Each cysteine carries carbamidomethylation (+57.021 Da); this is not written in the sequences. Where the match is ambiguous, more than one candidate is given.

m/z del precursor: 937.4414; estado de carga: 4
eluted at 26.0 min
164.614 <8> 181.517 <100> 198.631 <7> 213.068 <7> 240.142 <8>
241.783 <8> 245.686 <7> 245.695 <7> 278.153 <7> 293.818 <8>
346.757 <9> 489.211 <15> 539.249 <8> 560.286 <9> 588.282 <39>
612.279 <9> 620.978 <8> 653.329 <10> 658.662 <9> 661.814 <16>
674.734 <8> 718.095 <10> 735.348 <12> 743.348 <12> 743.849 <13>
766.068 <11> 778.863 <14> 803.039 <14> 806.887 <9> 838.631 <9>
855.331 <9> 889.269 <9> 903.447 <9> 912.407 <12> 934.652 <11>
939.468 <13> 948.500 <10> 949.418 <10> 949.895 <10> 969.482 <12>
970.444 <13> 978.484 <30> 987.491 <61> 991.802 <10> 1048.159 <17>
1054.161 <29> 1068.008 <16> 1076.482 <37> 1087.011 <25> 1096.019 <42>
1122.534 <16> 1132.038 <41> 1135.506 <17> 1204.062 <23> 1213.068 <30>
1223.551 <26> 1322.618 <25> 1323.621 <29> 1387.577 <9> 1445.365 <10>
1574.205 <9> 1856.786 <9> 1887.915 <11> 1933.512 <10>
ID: AVGCSLPGGNYFVYAGCPAALQRPSTAAPEGGYEMK, tentative, 60%
Observed mass: 3745.736 Da
Peak assignments:
164.614 <8>(none) 181.517 <100>(none) 198.631 <7>(none) 213.068 <7>(none) 240.142 <8>(none)
241.783 <8>(none) 245.686 <7>(none) 245.695 <7>(none) 278.153 <7>(y2+) 293.818 <8>(none)
346.757 <9>(none) 489.211 <15>(PGGNY internal) 539.249 <8>(none) 560.286 <9>(a6+) 588.282 <39>(b6+)
612.279 <9>(none) 620.978 <8>(none) 653.329 <10>(none) 658.662 <9>(y19+++) 661.814 <16>(none)
674.734 <8>(none) 718.095 <10>(none) 735.348 <12>(none) 743.348 <12>(none) 743.849 <13>(none)
766.068 <11>(none) 778.863 <14>(none) 803.039 <14>(none) 806.887 <9>(none) 838.631 <9>(none)
855.331 <9>(none) 889.269 <9>(none) 903.447 <9>(y17++) 912.407 <12>(none) 934.652 <11>(none)
939.468 <13>(none) 948.500 <10>(none) 949.418 <10>(none) 949.895 <10>(none) 969.482 <12>(none)
970.444 <13>(none) 978.484 <30>(y19-H2O++) 987.491 <61>(y19++) 991.802 <10>(none) 1048.159 <17>(none)
1054.161 <29>(none) 1068.008 <16>(none) 1076.482 <37>(b11+) 1087.011 <25>(y21-H2O++) 1096.019 <42>(y21++)
1122.534 <16>(y22-H2O++) 1132.038 <41>(none) 1135.506 <17>(y11-H2O+) 1204.062 <23>(y23-H2O++) 1213.068 <30>(y23++)
1223.551 <26>(b12+) 1322.618 <25>(b13+) 1323.621 <29>(b13+ isotope) 1387.577 <9>(none) 1445.365 <10>(none)
1574.205 <9>(none) 1856.786 <9>(none) 1887.915 <11>(none) 1933.512 <10>(none)

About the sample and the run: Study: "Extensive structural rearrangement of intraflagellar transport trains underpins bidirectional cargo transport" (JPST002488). Taxonomy: Chlamydomonas reinhardtii. Conditions of this sample: strain: CC-4422 (dhc1b-3, mt+); genotype: dhc1b-3 temperature-sensitive dynein-2 heavy chain mutant; material: cilia; treatment: 34 °C for 10 hours, in situ DSSO cross-linking; medium: Tris-acetate-phosphate (TAP); extract: DSSO cross-linked peptides, size exclusion chromatography fraction; fraction: SEC B2. Proteins were digested with trypsin. Spectrometer: Orbitrap Eclipse.